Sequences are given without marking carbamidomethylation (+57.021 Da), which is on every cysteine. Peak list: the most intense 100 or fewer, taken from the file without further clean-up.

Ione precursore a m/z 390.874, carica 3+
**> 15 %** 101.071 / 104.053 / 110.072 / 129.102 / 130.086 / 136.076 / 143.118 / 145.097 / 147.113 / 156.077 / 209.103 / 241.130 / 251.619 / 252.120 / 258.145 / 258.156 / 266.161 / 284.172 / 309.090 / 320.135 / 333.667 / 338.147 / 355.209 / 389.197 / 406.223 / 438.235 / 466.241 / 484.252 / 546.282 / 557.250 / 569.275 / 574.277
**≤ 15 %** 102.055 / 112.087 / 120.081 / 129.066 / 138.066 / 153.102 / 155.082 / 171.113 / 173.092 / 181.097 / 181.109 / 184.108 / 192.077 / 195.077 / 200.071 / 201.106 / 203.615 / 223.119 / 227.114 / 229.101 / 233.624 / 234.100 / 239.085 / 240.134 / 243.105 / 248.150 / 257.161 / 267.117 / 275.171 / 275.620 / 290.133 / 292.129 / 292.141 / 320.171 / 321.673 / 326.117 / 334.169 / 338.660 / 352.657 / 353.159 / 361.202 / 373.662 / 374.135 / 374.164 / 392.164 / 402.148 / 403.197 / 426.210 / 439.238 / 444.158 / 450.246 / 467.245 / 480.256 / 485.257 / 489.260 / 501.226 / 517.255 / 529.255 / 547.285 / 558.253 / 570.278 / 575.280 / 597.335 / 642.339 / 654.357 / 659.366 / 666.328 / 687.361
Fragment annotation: 101.071 is Imm-Q, 102.055 is Imm-E, 104.053 is Imm-M, 110.072 is Imm-H, 112.087 is Imm-R-NH3, 129.102 is y(1)-H2O, 130.086 is y(1)-NH3, 147.113 is y(1), 233.624 is y(4)-H2O++, 241.130 is b(2)-NH3, 258.156 is b(2), 266.161 is y(2)-H2O, 284.172 is y(2), 320.135 is internal EAH-H2O, 338.147 is internal EAH, 355.209 is y(3), 361.202 is a(3), 389.197 is b(3), 466.241 is y(4)-H2O, 467.245 is y(4)-H2O isotope, 484.252 is y(4), 485.257 is y(4) isotope, 489.260 is a(4), 517.255 is b(4), 546.282 is a(5), 547.285 is a(5) isotope, 557.250 is b(5)-NH3, 558.253 is b(5)-NH3 isotope, 574.277 is b(5), 575.280 is b(5) isotope, 597.335 is y(5), 654.357 is y(6), 659.366 is a(6), 687.361 is b(6)
Call: TRMQGLEAHK
Certainty: 0.99
Modified residues: none | Molecular formula: C48H83N17O15S | Monoisotopic mass: 1169.5975 Da | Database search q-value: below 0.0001 | Taxon: Mus musculus | Observed mass: 1169.600 Da | Order not shown by the fragments: T1-R2

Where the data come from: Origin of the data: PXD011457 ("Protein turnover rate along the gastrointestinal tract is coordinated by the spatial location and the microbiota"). Source organism: Mus musculus. Sample conditions: fraction: SAX fraction pH 11. The digesting enzyme was trypsin. Fragmentation was done with HCD.